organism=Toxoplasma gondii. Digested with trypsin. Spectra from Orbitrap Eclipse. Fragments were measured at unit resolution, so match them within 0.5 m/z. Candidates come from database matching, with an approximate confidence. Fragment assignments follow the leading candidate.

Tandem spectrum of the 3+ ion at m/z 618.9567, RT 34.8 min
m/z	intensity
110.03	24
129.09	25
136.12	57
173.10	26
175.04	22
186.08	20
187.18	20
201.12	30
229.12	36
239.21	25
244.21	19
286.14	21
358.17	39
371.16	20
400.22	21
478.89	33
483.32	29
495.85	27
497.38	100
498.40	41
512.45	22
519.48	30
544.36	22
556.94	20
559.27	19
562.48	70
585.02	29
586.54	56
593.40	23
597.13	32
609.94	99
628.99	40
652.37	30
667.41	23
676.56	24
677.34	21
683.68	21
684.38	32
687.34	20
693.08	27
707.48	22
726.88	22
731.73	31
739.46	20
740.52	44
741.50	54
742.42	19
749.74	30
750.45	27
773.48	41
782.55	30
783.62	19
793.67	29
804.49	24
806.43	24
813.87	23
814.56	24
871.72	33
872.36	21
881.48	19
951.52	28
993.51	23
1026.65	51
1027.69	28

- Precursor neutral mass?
  It is 1853.848 Da, since (m/z − 1.00728) × 3 gives that value.

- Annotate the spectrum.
  y1 = 175.04 | y9(2+) = 593.40 | y10(2+) = 628.99 | y11(2+) = 693.08 | y12(2+) = 749.74 | y13(2+) = 813.87 | y14(2+) = 871.72 | b2 = 229.12 | b3 = 358.17 | b11(2+) = 676.56 | y2-H2O = 286.14 | b6-H2O = 652.37 | a2 = 201.12 | y5 or b11-H2O(2+) = 667.41 | immonium Y = 136.12

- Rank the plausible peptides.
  {"LDELQAQM[Oxidation]DKYEAER": "99%"}

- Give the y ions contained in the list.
  y1, y9, y10, y11, y12, y13 and y14.

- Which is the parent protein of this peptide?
  Brf1p family coiled coil protein (TGME49_232440, A0A125YMJ4), residues 77 to 91.

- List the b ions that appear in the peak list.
  b2, b3 and b11.